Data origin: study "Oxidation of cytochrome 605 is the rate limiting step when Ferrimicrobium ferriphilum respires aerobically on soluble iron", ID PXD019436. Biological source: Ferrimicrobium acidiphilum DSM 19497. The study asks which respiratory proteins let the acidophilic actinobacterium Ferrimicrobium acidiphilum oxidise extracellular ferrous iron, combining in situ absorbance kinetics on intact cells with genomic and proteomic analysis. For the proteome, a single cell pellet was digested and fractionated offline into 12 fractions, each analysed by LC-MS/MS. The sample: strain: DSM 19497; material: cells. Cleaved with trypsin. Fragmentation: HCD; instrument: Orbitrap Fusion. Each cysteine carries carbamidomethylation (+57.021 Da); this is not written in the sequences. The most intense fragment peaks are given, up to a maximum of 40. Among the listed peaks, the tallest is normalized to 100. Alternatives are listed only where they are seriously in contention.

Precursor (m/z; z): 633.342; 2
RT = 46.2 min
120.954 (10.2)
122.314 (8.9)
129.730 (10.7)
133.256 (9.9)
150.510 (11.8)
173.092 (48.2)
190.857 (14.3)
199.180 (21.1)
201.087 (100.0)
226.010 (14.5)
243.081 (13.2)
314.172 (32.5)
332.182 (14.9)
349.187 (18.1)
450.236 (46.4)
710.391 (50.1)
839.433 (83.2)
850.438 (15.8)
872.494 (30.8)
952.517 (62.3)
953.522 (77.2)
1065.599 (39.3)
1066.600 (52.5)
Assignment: AEIIEFLTW[+15.9949]K
Confidence in the match: likely
Marked peaks: 173.092 [a2], 201.087 [b2], 314.172 [b3], 349.187 [y2], 450.236 [y3], 710.391 [y5], 839.433 [y6], 952.517 [y7], 1065.599 [y8]